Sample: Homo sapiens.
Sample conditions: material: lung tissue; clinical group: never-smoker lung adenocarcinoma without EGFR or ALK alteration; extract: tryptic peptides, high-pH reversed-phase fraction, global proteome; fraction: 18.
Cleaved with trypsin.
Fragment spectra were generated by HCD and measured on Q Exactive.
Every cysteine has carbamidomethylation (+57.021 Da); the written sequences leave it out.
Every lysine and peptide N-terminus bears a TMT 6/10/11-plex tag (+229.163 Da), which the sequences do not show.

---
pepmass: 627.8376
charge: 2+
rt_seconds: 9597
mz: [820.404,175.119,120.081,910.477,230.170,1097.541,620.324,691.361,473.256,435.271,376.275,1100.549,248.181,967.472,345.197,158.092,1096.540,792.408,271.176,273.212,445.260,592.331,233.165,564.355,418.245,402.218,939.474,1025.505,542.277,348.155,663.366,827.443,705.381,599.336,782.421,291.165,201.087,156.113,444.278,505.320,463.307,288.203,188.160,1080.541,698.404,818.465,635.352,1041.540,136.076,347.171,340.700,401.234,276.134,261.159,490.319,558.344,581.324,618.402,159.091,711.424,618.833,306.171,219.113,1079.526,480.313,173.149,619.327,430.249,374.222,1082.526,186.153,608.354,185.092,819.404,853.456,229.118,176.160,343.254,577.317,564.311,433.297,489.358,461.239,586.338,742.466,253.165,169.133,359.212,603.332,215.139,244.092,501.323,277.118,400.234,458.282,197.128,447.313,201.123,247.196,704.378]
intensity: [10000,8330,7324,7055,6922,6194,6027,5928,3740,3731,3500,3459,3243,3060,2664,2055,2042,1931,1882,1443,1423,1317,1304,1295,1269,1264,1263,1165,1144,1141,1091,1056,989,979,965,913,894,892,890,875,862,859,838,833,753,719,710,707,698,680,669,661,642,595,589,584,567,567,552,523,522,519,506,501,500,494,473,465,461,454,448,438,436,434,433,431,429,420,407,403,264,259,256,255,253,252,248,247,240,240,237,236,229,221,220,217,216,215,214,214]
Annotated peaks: 175.119 y1, 288.203 y2, 435.271 y3, 564.311 y4, 635.352 y5, 782.421 y6, 853.456 y7, 910.477 y8, 345.197 b1, 402.218 b2, 473.256 b3, 620.324 b4, 691.361 b5, 820.404 b6, 967.472 b7, 158.092 y1-NH3, 271.176 y2-NH3, 418.245 y3-NH3, 374.222 a2, 445.260 a3, 592.331 a4, 663.366 a5, 792.408 a6, 939.474 a7, 618.833 precursor-H2O(2+), 619.327 precursor-NH3(2+), 201.087 int AE, 219.113 int AF, 233.165 int FL-CO, 261.159 int FL, 276.134 int GAF, 277.118 int EF, 347.171 int GAFA, 348.155 int FAE, 461.239 int AEFL, 120.081 immonium F, 230.170 whole tag
Putative peptide: DGAFAEFLR (near certain, 99%)
Mods: only the fixed ones
Calculated mass: 1253.6607 Da
Explained intensity: 64%
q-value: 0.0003
From protein: Multidrug resistance-associated protein 1 (ABCC1, P33527)
Species: Homo sapiens
Stretches of unproven order: none